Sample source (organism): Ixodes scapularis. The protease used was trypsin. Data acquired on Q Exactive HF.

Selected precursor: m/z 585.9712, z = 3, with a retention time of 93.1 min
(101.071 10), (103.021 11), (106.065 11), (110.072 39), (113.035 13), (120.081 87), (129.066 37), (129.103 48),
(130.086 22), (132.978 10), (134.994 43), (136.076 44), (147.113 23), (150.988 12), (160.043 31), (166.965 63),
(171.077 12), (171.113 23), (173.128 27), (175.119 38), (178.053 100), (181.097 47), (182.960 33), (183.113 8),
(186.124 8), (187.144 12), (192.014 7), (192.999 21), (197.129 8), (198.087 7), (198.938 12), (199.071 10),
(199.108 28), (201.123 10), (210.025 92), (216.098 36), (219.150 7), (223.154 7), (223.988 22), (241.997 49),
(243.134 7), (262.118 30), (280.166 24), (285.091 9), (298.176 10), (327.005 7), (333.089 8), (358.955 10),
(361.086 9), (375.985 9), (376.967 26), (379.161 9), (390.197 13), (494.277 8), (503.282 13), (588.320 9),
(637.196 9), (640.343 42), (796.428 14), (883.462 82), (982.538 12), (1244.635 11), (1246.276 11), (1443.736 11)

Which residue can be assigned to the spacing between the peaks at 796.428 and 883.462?
Measured gap 87.034 versus residue mass 87.032: a match to serine (S).

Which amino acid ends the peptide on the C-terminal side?
It is lysine (K).

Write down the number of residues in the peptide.
It has 17 residues.

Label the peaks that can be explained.
147.113 [y1], 390.197 [y4], 503.282 [y5], 640.343 [y6], 796.428 [y8], 883.462 [y9], 982.538 [y10], 1443.736 [y14], 216.098 [b2], 129.103 [y1-18], 130.086 [y1-17], 198.087 [b2-18], 199.071 [b2-17], 280.166 [int(PTV-18)], 298.176 [int(PTV)], 110.072 [imm H], 120.081 [imm F]

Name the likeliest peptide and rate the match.
* TNPTVFNVSGVHLGGEK: high, 99%

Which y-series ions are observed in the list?
y1, y4, y5, y6, y8, y9, y10 and y14.

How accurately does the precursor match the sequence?
A theoretical m/z of 585.9723 puts the error at -1.9 ppm.

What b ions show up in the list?
b2.